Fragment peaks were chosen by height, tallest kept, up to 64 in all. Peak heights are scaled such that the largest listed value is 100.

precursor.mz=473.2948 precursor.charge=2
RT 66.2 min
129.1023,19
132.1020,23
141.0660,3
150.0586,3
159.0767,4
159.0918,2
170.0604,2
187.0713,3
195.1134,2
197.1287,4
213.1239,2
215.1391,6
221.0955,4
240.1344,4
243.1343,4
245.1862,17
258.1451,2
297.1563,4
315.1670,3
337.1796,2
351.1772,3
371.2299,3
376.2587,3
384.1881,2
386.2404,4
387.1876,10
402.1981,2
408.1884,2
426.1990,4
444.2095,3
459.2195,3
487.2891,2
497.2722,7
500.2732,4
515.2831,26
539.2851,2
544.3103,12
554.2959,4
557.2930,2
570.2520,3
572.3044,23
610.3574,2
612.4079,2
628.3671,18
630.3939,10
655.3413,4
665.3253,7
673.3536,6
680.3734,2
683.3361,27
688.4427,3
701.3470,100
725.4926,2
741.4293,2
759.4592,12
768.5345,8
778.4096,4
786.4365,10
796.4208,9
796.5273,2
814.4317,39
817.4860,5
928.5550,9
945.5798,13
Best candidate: KEIKLLAM (fairly confident, 90%)
Molecular formula: C43H80N10O11S
Calculated mass: 944.5729 Da
Precursor mass error: +2.3 ppm
Matched intensity: 10%
Cleavages seen: 6 of 7
Source protein: Condensin-2 complex subunit D3 (NCAPD3, P42695)
Taxon: Homo sapiens
Neutral mass: 944.575 Da
Order not fixed by the main ion series: K4-L5
Annotated peaks: 150.0586 y(1); 221.0955 y(2); 688.4427 y(6); 817.4860 y(7); 258.1451 b(2); 371.2299 b(3); 612.4079 b(5); 725.4926 b(6); 796.5273 b(7); 240.1344 b(2)-H2O; 768.5345 a(7); 945.5798 p

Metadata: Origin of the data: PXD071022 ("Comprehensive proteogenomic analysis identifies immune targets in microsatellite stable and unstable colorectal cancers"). The biological source of the sample is Homo sapiens. Experimental condition: material: primary tumor tissue (large intestine); clinical group: colorectal adenocarcinoma; extract: HLA class I peptides (W6/32 immunoprecipitation). Proteolytic digestion was not part of the sample preparation. Which instrument? Orbitrap Ascend.